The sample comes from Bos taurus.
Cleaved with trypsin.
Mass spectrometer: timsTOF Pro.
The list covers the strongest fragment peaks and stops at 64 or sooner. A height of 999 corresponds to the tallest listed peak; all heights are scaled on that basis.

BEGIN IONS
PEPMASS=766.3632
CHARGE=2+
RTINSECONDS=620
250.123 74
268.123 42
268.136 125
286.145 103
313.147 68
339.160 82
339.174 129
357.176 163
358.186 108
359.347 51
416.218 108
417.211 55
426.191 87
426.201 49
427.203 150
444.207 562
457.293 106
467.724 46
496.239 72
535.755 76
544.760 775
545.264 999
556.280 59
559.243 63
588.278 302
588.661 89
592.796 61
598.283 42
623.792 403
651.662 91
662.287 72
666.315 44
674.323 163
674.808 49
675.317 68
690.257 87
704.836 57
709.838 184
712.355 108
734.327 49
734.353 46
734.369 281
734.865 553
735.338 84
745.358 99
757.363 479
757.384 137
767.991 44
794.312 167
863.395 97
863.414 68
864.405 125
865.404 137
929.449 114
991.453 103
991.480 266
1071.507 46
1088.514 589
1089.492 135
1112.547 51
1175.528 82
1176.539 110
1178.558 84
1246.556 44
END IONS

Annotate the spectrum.
ion	m/z
y11(2+)+i	545.264
y11(2+)	544.760
y11	1088.514
b5	444.207
prec-18(2+)	757.363
y13(2+)	623.792
y12(2+)	588.278
y15(2+)	709.838
b4	357.176
y14(2+)	674.323
y12+i	1176.539
y4	457.293
b3	286.145
y10	991.453
y8	863.395
b4-18	339.160
y12	1175.528
y11-18(2+)	535.755
y10(2+)	496.239
y12-64(2+)	556.280
b5-18	426.201
y9(2+)	467.724
y11-17	1071.507
b7	598.283

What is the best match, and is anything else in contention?
#1 (ac)-AATASPGASGM(ox)DGKPR, probability 0.99

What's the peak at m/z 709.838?
At m/z 709.838: y15(2+), corresponding to the last 15 residues (ATASPGASGMDGKPR), charge 2+.

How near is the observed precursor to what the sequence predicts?
The mass error is +1.4 ppm, as the calculated m/z is 766.3621.